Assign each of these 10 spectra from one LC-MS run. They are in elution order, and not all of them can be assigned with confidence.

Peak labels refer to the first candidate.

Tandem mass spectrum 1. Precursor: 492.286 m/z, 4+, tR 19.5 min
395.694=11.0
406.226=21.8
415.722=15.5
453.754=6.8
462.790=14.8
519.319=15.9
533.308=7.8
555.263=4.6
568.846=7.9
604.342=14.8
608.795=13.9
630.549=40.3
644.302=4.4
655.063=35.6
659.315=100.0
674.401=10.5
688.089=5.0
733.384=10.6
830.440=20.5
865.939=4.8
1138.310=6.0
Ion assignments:
y4	533.308
y5	604.342
y6	733.384
y7	830.440
y7^2+	415.722
b6	674.401
b7^2+	406.226
b9^2+	519.319
b10^2+	568.846
Peptide call: HVIIPNHILVPEAERTK
Reliability: 0.90
Mods: none

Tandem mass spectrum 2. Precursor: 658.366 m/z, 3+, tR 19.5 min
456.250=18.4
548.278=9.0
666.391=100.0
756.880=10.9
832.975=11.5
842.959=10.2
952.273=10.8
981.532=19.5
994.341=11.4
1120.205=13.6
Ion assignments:
y4	456.250
y6	666.391
y9	981.532
b5-H2O	548.278
Peptide call: VVHTEQKAVDSLPLPRPS
Reliability: 0.60

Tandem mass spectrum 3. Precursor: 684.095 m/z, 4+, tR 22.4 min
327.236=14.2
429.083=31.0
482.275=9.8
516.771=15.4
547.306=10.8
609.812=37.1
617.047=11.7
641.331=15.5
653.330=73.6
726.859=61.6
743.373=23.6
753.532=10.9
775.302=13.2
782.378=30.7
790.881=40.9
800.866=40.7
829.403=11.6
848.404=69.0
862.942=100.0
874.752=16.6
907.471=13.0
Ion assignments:
y10^2+	516.771
y11^2+	609.812
y12^2+	653.330
y13^2+	726.859
y14^2+	790.881
y15^2+	848.404
b12^2+	641.331
y14-NH3^2+	782.378
b9-H2O	907.471
Peptide call: LTGKHETASIDQFSWGVANRGCSIR
Reliability: 0.90
Mods: none

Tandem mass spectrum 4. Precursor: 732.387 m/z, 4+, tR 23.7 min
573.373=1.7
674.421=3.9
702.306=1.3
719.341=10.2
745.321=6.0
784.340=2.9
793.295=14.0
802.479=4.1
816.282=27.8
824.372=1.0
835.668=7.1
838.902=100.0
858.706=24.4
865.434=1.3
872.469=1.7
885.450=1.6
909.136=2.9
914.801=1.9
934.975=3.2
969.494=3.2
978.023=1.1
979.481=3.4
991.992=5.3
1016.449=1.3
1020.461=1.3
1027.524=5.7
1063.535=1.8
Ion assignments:
y5	573.373
y6	674.421
y7	802.479
y25^3+	914.801
b8	872.469
b16^2+	885.450
b17^2+	934.975
b18^2+	991.992
b19^2+	1027.524
Peptide call: ALQNTCLKTWGGRPENVNAAQTTLLAR
Reliability: 0.90
Mods: none

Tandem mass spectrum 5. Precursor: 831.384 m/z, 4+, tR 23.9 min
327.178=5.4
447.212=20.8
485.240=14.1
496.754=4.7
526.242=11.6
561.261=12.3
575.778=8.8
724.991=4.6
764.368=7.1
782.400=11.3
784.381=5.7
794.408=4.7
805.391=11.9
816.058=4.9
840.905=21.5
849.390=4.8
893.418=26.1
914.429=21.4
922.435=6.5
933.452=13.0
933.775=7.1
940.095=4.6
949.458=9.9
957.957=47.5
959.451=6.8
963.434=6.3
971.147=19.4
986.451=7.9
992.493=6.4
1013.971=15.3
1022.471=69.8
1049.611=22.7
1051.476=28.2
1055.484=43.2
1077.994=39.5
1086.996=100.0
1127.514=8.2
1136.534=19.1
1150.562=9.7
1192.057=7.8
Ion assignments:
y4	485.240
y7	782.400
y13^2+	805.391
y14^2+	840.905
y15^2+	914.429
y16^2+	957.957
y17^2+	1022.471
y18^2+	1086.996
y18^3+	724.991
y19^2+	1136.534
y27^3+	1055.484
b9	922.435
b10	1051.476
b10^2+	526.242
b11	1150.562
b11^2+	575.778
b18^2+	986.451
y16-NH3^2+	949.458
y17-NH3^2+	1013.971
y18-H2O^2+	1077.994
y19-H2O^2+	1127.514
y20-H2O^2+	1192.057
Peptide call: SAPLSHNSQEVEESFAEEEFRHPTVHSIE
Reliability: 0.90
Mods: none

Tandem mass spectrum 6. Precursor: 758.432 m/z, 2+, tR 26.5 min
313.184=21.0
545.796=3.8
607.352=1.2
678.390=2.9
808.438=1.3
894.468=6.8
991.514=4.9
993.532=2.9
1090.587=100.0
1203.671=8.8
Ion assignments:
y5	607.352
y6	678.390
y8	894.468
y9	993.532
y10	1090.587
y10^2+	545.796
y11	1203.671
b3	313.184
Peptide call: IAQIPVSEAYLGRV
Reliability: 0.90
Mods: none

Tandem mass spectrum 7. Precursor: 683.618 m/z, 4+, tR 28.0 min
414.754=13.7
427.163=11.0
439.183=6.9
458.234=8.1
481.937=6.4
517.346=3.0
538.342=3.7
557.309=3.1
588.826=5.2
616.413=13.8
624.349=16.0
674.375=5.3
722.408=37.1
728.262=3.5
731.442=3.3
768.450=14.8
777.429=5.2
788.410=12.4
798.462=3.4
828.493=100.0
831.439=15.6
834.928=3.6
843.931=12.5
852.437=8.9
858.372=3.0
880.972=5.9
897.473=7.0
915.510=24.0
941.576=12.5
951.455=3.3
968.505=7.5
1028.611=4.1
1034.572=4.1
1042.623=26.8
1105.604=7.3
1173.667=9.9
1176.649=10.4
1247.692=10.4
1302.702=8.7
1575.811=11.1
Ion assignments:
y9	1034.572
y10	1105.604
y11	1176.649
y11^2+	588.826
y12	1247.692
y12^2+	624.349
y14^2+	722.408
y14^3+	481.937
y16^2+	831.439
y17^2+	880.972
b9	897.473
b10	968.505
Peptide call: LALALGDENAVSMPVAAAANEAFKKAR picked at isotope +3
Reliability: 0.90
Mods: none

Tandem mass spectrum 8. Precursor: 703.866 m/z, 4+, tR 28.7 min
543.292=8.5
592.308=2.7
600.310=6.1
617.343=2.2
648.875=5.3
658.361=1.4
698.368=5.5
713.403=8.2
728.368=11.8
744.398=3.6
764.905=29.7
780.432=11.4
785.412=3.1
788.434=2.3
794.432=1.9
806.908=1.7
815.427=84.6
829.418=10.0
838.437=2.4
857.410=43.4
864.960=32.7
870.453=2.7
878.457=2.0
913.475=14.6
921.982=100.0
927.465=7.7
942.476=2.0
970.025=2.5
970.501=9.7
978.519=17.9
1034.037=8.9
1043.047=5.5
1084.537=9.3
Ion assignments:
y11^2+	648.875
y12^2+	713.403
y13^2+	764.905
y14^2+	815.427
y15^2+	864.960
y16^2+	921.982
y17^2+	978.519
y18^2+	1043.047
b5	543.292
b6	600.310
b7	728.368
b8	857.410
b9	970.501
b10	1084.537
b11^2+	592.308
y6-NH3	698.368
y14-NH3^2+	806.908
y16-NH3^2+	913.475
y18-H2O^2+	1034.037
a8	829.418
Peptide call: GRDTLGQEINVTCEVQQLLGNNRVR
Reliability: 0.90
Mods: none

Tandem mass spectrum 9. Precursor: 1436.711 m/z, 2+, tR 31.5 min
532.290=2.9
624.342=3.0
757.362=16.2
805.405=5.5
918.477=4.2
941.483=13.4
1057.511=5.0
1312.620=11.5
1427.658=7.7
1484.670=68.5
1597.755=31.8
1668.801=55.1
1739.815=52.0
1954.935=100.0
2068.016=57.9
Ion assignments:
y7	757.362
y9	941.483
y13	1312.620
y14	1427.658
y15	1484.670
y16	1597.755
y17	1668.801
y18	1739.815
y20	1954.935
y21	2068.016
b7	805.405
b8	918.477
b6-H2O	624.342
Peptide call: VQLAETYLSQAALGDANADAIGRGTFYG
Reliability: 0.90
Mods: none

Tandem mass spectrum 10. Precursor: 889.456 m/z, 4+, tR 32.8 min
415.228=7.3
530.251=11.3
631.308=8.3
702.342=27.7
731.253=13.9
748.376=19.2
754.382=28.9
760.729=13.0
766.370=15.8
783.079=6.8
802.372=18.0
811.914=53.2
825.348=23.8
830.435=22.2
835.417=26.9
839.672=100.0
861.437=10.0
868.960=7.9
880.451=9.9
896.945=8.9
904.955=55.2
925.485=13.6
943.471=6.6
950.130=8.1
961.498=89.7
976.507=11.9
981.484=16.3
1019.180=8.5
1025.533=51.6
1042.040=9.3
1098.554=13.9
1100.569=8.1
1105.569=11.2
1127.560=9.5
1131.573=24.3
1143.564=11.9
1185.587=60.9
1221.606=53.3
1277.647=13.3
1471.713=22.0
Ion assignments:
y4	530.251
y5	631.308
y6	702.342
y7	830.435
y9	1105.569
y13^2+	748.376
y15^2+	868.960
y16^2+	925.485
y19^2+	1098.554
y21^2+	1185.587
y23^2+	1277.647
y32^4+	839.672
Peptide call: VVPGFLGGSADLASSNMTLLKAFGDFQKATPEER picked at isotope +1
Reliability: 0.90
Mods: none

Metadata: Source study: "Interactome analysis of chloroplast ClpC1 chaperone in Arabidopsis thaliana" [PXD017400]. The sample analysed here came from Arabidopsis thaliana. In vivo substrate trapping of the chloroplast chaperone CLPC1 in Arabidopsis thaliana. Rosette leaf extracts from plants expressing STREPII-tagged CLPC1 wild type or a Walker B trap mutant were affinity purified and analysed by gel-slice LC-MS/MS to find enriched interactors. The digestion used trypsin. The experiment used Q Exactive as its mass spectrometer.